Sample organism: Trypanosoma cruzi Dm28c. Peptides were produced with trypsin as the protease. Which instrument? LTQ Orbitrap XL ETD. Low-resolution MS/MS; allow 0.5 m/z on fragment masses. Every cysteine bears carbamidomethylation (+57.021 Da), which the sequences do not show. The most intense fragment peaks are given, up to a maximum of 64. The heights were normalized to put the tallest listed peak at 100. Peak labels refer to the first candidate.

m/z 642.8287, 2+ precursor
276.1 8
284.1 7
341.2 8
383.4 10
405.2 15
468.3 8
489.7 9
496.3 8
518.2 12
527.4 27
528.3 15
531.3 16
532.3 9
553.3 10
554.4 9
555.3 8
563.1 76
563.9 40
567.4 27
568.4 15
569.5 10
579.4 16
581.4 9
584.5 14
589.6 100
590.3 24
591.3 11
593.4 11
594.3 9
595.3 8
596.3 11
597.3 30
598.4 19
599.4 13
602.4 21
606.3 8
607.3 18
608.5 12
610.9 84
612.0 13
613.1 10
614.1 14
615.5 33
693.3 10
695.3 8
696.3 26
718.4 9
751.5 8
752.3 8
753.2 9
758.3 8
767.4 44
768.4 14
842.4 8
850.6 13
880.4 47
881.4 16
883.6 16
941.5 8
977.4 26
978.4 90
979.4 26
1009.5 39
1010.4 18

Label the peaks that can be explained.
y5 567.4 | y5(2+) 284.1 | y6 696.3 | y7 767.4 | y8 880.4 | y9 1009.5 | b2 276.1 | b3 405.2 | b4 518.2 | b6 718.4 | y9-H2O(2+) 496.3 | y7 13C 768.4 | y8 13C 881.4 | y9 13C 1010.4

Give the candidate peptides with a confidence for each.
M(+15.99)KEIAESYLGK (0.99)

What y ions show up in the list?
y5, y6, y7, y8 and y9.

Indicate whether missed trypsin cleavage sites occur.
1 missed, following K2.

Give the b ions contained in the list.
b2, b3, b4 and b6.